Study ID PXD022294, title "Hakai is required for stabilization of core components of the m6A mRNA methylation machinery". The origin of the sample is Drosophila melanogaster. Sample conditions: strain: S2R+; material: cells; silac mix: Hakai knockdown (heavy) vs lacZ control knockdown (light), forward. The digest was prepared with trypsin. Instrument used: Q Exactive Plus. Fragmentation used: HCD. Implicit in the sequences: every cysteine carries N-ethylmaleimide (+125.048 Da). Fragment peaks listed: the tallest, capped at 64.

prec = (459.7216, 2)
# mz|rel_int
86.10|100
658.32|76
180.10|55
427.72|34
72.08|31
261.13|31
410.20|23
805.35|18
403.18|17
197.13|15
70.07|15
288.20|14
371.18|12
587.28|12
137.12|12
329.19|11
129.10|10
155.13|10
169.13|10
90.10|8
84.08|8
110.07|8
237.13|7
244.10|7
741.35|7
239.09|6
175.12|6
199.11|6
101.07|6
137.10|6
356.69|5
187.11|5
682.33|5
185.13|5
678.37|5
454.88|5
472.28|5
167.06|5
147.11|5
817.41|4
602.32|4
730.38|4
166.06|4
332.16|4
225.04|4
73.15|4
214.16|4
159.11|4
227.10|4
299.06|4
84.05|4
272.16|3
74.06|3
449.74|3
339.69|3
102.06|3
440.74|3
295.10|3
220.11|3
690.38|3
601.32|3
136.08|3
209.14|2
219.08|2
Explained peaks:
* 175.12 = y1 +R
* 329.19 = y3 +GP
* 587.28 = y5 +EE
* 658.32 = y6 +A
* 805.35 = y7 +M[Oxidation]
* 403.18 = y7++
* 261.13 = b2 +IM[Oxidation]
* 332.16 = b3 +A
* 741.35 = y7-CH4SO
* 371.18 = y7-CH4SO++
* 197.13 = b2-CH4SO
* 427.72 = p-CH4SO++
* 219.08 = int M[Oxidation]A
* 70.07 = immonium P
* 84.05 = immonium E-H2O
* 86.10 = immonium L/I
* 102.06 = immonium E
Call: IM[Oxidation]AEEGPR
Match probability: 98%
Could also be: none
Mods: oxidation on M2 | Bond coverage: 5 of 7 | Neutral mass: 917.429 Da